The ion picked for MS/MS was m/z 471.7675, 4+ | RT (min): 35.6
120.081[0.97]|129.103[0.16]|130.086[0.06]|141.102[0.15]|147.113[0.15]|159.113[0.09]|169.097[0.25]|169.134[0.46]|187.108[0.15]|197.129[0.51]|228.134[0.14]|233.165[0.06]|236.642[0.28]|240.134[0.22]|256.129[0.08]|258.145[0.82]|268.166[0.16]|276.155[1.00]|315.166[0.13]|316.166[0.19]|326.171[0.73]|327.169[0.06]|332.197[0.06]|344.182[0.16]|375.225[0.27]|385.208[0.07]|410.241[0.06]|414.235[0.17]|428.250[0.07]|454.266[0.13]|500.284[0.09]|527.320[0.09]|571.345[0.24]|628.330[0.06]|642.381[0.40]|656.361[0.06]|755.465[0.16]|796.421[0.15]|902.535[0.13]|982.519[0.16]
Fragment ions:
- 120.081: Imm-F
- 129.103: y1-H2O
- 130.086: y1-NH3
- 147.113: y1
- 159.113: a2
- 169.097: b2-H2O
- 169.134: int(VP-CO)
- 187.108: b2
- 197.129: int(VP)
- 228.134: int(VQ)
- 236.642: y4++
- 256.129: int(ASP)
- 258.145: y2-H2O
- 268.166: b3-H2O
- 276.155: y2
- 315.166: int(SVQ)
- 316.166: int(PAF)
- 326.171: int(PVE)
- 327.169: int(ASPA)
- 332.197: int(AFL)
- 375.225: y3
- 414.235: b4
- 428.250: int(SVQL)
- 454.266: y4-H2O
- 500.284: int(PAFLA)
- 527.320: b5
- 571.345: y5
- 642.381: y6
- 656.361: b6
- 755.465: y7
- 796.421: b8-H2O
- 902.535: y8
- 982.519: b10
ID: VSVQLEASPAFLAVPVEK - 0.99
Modifications: none
Theoretical neutral mass: 1883.0404 Da
Precursor error: +0.3 ppm
Explained intensity: 92%
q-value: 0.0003
Organism: Homo sapiens
Measured neutral mass: 1883.041 Da
Stretches of unproven order: V1-S2, V3-Q4, A7-A10

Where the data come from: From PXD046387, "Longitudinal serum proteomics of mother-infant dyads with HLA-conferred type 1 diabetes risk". Source organism: Homo sapiens. Experimental condition: material: cord blood serum; clinical group: HLA-conferred type 1 diabetes risk; time: birth. Cleavage enzyme: trypsin. Spectra were recorded on Q Exactive HF using HCD fragmentation.